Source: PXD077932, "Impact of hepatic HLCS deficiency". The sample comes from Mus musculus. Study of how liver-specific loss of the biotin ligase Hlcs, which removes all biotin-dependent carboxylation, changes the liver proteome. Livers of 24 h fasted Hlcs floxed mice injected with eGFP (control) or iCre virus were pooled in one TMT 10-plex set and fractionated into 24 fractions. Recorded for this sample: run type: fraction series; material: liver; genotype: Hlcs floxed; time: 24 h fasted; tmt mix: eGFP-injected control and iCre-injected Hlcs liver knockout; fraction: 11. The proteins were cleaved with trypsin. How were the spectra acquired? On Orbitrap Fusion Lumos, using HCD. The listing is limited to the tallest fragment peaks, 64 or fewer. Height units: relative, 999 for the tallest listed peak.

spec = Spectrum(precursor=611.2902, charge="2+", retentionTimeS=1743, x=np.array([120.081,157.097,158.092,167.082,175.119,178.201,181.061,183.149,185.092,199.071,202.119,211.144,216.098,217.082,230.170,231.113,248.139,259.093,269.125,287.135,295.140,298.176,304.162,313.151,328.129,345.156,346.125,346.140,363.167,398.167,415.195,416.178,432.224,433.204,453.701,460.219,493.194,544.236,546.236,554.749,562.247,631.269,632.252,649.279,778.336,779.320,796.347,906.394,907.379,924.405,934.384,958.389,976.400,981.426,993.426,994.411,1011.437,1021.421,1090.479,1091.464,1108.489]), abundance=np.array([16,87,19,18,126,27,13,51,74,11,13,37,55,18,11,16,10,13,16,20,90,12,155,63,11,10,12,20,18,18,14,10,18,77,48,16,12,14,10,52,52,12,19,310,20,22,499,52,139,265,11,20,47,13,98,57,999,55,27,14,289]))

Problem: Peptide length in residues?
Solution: Length: 10 residues.

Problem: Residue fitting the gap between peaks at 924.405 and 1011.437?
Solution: Between the peaks lies a gap of 87.032, matching serine (S), for which the residue mass is 87.032.

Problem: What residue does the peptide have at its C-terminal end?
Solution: Arginine (R).

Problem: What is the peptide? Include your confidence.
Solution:
#1 IPSQFSEEER 0.99

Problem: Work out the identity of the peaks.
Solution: y1 175.119, y2 304.162, y3 433.204, y4 562.247, y5 649.279, y6 796.347, y7 924.405, y8 1011.437, y9 1108.489, y9²⁺ 554.749, b2 211.144, b3 298.176, y1-NH3 158.092, y2-NH3 287.135, y3-H2O 415.195, y3-NH3 416.178, y4-H2O 544.236, y5-H2O 631.269, y5-NH3 632.252, y6-H2O 778.336, y6-NH3 779.320, y7-H2O 906.394, y7-NH3 907.379, y7-H2O²⁺ 453.701, y8-H2O 993.426, y8-NH3 994.411, y9-H2O 1090.479, y9-NH3 1091.464, y9-NH3²⁺ 546.236, a2 183.149, PS-CO internal 157.097, PS-H2O internal 167.082, PS internal 185.092, SE-H2O internal 199.071, SQ internal 216.098, SE internal 217.082, EE internal 259.093, PSQ-H2O internal 295.140, PSQ internal 313.151, SQF-H2O internal 345.156, SEE internal 346.125, SQF internal 363.167, PSQF internal 460.219, FSEE internal 493.194, imm. F 120.081

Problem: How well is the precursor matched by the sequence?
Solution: The calculated m/z equals 611.2909; accordingly, the error equals -1.2 ppm.

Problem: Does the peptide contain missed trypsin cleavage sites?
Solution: The peptide contains none.